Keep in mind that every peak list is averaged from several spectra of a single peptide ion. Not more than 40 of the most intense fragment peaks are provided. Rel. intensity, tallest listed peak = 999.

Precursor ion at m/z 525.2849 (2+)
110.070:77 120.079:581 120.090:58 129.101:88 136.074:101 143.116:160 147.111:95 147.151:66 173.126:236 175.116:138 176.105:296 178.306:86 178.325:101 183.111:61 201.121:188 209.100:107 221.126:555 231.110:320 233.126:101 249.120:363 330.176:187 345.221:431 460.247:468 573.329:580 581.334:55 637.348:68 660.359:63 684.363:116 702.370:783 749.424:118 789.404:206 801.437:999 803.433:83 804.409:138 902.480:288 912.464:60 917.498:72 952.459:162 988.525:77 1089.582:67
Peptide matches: {"FTVELN[Deamidated]GIR": "99%"}
Modified residues: deamidation on N6
Chemical formula: C47H76N12O15
Explained intensity: 72%
Bond coverage: 7 of 8
Stretches of unproven order: G7-I8
Peak assignments: 120.079 F immonium, 173.126 int. TV-CO, 175.116 y1, 183.111 int. TV-H2O, 201.121 int. TV, 221.126 a2, 231.110 b2-H2O, 249.120 b2, 330.176 b3-H2O, 345.221 y3, 460.247 y4, 573.329 y5, 684.363 y6-H2O, 702.370 y6, 801.437 y7, 902.480 y8

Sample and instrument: Sample species: Escherichia coli. The spectra were recorded with HCD fragmentation.